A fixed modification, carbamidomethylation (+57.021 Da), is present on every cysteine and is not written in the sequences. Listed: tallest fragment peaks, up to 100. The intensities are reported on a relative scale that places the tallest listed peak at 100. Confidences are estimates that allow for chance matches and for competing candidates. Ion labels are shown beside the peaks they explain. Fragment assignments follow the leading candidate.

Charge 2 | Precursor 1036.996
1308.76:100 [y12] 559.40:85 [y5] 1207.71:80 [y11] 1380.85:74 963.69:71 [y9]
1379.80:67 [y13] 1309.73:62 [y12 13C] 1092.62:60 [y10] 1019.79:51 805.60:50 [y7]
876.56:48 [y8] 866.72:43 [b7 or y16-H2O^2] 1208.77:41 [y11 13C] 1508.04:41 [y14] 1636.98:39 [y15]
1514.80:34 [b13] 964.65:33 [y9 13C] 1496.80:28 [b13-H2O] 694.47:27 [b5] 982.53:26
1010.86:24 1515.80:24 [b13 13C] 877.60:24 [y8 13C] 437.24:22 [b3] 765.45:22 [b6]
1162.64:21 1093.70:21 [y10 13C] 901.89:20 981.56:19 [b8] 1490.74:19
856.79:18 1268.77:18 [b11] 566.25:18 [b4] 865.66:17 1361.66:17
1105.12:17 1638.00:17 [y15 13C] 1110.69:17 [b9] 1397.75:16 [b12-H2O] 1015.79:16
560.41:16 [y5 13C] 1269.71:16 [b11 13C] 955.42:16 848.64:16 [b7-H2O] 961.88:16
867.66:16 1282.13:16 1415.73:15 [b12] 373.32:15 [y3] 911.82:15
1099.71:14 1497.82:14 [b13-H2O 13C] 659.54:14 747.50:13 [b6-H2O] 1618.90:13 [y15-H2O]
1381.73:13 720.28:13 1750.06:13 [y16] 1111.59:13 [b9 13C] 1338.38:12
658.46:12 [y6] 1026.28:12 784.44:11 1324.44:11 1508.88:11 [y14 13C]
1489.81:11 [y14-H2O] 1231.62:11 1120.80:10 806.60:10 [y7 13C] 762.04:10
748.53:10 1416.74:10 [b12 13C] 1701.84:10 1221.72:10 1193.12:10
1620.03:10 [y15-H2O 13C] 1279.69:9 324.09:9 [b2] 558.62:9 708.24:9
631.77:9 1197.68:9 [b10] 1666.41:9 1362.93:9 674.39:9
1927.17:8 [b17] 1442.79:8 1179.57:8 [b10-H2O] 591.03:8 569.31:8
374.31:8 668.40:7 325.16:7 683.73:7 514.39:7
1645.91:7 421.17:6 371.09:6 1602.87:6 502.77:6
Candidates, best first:
- CYLEQATDESAFVGELIK: 99%
Modified residues: only the fixed ones
Monoisotopic mass: 2071.9772 Da
Intensity explained: 65%
Taxon: Staphylococcus aureus
Measured neutral mass: 2071.977 Da

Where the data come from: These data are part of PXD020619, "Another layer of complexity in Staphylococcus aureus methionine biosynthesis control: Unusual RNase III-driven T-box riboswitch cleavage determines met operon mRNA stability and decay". Origin (species): Staphylococcus aureus subsp. aureus str. Newman. Sample details: strain: Newman; material: cells; medium: chemically defined medium without methionine; treatment: methionine addition after methionine deprivation; dose: 10 mM methionine. For digestion, trypsin was used. Fragment tolerance: 0.5 m/z.